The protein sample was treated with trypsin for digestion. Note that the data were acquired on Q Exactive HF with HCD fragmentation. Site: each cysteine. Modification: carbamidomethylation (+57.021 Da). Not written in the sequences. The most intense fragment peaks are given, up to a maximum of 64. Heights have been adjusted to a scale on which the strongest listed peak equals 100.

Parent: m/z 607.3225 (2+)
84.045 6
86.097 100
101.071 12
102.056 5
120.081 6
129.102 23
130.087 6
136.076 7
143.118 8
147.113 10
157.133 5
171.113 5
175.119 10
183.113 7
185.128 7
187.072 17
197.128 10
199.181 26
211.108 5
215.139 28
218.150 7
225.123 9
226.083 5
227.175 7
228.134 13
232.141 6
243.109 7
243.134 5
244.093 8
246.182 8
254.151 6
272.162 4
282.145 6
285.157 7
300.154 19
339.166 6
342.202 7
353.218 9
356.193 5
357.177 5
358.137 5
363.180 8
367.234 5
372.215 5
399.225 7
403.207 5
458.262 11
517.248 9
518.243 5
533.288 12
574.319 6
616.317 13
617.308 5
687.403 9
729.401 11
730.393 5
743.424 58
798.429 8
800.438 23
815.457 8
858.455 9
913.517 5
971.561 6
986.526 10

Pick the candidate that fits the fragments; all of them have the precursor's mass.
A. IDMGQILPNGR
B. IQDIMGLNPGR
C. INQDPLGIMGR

C: INQDPLGIMGR. Looking at matched b and y ions, we get 2 for A, 3 for B and 9 for C.

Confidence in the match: near certain
Peak identities: imm. Q-NH3 84.045, imm. L/I 86.097, imm. Q 101.071, y1 175.119, b2-NH3 211.108, b2 228.134, y2 232.141, b3-NH3 339.166, b3 356.193, internal-NQD 358.137, y3 363.180, y7^2+ 372.215, y5 533.288, y7 743.424, y8 858.455
Apparently also in the isolation window: ELGVQLNELAK (2+), giving y1 147.113, y2 218.150, b2 243.134, b3 300.154, b4 399.225, y5 574.319, y6 687.403